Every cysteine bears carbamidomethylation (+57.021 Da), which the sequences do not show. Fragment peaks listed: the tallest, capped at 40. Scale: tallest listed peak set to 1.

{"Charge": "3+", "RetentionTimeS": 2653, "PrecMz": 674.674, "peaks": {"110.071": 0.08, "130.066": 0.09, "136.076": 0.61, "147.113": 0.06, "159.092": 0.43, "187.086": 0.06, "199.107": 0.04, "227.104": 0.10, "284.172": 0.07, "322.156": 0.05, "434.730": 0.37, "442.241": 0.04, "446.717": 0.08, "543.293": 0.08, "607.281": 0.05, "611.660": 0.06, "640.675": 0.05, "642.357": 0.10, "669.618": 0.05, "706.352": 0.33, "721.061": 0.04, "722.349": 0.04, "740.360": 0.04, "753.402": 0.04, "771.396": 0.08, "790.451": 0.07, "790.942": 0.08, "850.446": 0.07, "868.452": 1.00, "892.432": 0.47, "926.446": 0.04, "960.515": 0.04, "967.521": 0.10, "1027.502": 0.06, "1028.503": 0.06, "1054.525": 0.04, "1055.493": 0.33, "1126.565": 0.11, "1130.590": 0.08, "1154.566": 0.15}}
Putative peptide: N[Deamidated]RTFSVWYVPEVTGTHK
Posterior probability: 99%
Close rivals: none in contention
PTMs: deamidation on N1; Elemental formula: C93H136N24O27; Matched intensity: 86%; Bond coverage: 11 of 16; Protein's organism: Homo sapiens; Observed mass: 2021.000 Da
Fragment annotation:
868.452: y8
136.076: immonium Y
892.432: b7
159.092: immonium W
434.730: y8++
1055.493: b8
706.352: b6
1154.566: b9
1126.565: a9
642.357: y6
967.521: y9
227.104: internal PE
446.717: b7++
771.396: y7
543.293: y5
1130.590: y10
110.071: immonium H
850.446: y8-H2O
284.172: y2
147.113: y1
1028.503: a8 M+1
1027.502: a8
607.281: b5
442.241: y4
199.107: internal PE-CO

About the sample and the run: The origin of the sample is Homo sapiens. The protease here was trypsin. MS2 fragmentation method: HCD.